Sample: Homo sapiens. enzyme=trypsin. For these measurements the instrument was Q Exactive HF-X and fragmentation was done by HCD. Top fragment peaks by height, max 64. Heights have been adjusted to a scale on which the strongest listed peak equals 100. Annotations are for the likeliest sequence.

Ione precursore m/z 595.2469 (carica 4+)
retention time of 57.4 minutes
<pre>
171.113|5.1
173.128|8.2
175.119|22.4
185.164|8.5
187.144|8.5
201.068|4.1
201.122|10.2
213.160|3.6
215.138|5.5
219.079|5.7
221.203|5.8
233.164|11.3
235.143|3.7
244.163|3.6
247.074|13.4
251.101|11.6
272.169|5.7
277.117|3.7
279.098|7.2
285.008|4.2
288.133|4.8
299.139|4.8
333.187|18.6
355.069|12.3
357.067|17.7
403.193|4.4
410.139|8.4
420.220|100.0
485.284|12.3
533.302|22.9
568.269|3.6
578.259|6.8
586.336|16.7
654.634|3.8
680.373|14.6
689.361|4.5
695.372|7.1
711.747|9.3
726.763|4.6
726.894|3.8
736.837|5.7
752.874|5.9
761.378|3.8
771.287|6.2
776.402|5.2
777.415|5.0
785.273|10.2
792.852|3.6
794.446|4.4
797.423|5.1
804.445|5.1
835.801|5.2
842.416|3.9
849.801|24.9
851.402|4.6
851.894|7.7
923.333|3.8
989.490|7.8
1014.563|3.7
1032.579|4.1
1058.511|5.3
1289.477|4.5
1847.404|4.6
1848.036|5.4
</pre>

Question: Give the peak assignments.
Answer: {"y4": 420.220, "b13²⁺": 849.801, "y5": 533.302, "y1": 175.119, "y3": 333.187, "y6": 680.373, "b2": 247.074, "internal-DY-CO": 251.101, "b12²⁺": 785.273, "internal-IS": 201.122, "b11²⁺": 711.747, "b3": 410.139, "internal-IS-CO": 173.128, "internal-DY": 279.098, "a2": 219.079, "y4-NH3": 403.193, "b14²⁺": 923.333, "internal-FE": 277.117}

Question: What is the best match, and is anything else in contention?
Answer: MDYYDSEHHEDFEFISGTR (99%)

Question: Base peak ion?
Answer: m/z: 420.220 | Ion: y4 | Description: the last 4 residues (SGTR), charge 1+

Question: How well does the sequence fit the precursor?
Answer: Calculation gives m/z 595.2471, hence an error of -0.4 ppm.

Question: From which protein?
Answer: Bifunctional 3'-phosphoadenosine 5'-phosphosulfate synthase 1 (PAPSS1, O43252), residues 572 to 590.

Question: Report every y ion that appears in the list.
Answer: y1, y3, y4, y5 and y6.